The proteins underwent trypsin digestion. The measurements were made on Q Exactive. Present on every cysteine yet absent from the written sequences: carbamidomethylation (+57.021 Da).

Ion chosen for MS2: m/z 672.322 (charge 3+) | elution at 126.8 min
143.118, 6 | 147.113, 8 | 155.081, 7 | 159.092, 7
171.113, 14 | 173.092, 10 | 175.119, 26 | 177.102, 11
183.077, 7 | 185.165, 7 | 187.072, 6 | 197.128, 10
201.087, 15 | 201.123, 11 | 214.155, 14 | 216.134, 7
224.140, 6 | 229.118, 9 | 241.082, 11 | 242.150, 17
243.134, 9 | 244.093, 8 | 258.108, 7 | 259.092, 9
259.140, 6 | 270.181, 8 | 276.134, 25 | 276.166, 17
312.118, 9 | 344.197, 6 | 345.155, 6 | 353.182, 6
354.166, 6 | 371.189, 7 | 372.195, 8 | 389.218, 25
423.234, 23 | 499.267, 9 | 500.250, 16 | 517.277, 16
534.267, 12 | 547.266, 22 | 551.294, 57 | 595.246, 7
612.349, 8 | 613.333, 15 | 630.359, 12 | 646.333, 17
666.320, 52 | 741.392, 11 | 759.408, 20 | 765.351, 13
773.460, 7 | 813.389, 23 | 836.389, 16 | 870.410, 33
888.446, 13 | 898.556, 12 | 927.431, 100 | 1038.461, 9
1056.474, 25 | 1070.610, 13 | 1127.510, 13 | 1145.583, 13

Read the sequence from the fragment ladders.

Converting the precursor at m/z 672.322 (3+) to neutral mass gives 2013.944 Da.

y ladder, read from the C-terminal end, beginning with water plus a proton (19.018):
y1 175.119: +156.101 = R
y2 276.166: +101.047 = T
y3 423.234: +147.068 = F
y4 551.294: +128.060 = Q
y5 666.320: +115.026 = D
y6 813.389: +147.069 = F
y7 870.410: +57.021 = G
y8 927.431: +57.021 = G
y9 1056.474: +129.043 = E
y10 1127.510: +71.036 = A
Spacing between the final y ion and MH+: 887.44 = an unassigned stretch

b series read N-terminus first; origin at a proton (1.007):
b2 242.150: +241.143 = a gap that may be L/I + Q (this step gives no order)
b3 389.218: +147.068 = F
b4 517.277: +128.059 = Q
b5 630.359: +113.082 = L/I
b6 759.408: +129.049 = E
b7 888.446: +129.038 = E

These singly charged ions give only part of the sequence: <241.143>FQLEEAEGGFDQFTR. Each L may be isoleucine.

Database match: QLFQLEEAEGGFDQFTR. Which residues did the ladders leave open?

The gap of 241.143 is QL, calculated 241.143.
Calculated mass 2013.943 Da; observed 2013.944 Da.

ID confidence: 99%
Fragment annotation: [(173.09, "int EA-CO"), (175.12, "y1"), (183.08, "int EA-H2O"), (187.07, "int EG"), (201.09, "int EA"), (214.16, "a2"), (224.14, "b2-H2O"), (241.08, "int EE-H2O"), (242.15, "b2"), (243.13, "int LE"), (244.09, "int DQ"), (258.11, "int AEG"), (259.09, "int EE"), (259.14, "y2-NH3"), (276.13, "int FQ"), (276.17, "y2"), (372.20, "b3-NH3"), (389.22, "b3"), (423.23, "y3"), (499.27, "b4-H2O"), (500.25, "b4-NH3"), (517.28, "b4"), (534.27, "y4-NH3"), (551.29, "y4"), (612.35, "b5-H2O"), (613.33, "b5-NH3"), (630.36, "b5"), (666.32, "y5"), (741.39, "b6-H2O"), (759.41, "b6"), (813.39, "y6"), (870.41, "y7"), (888.45, "b7"), (927.43, "y8"), (1038.46, "y9-H2O"), (1056.47, "y9"), (1127.51, "y10")]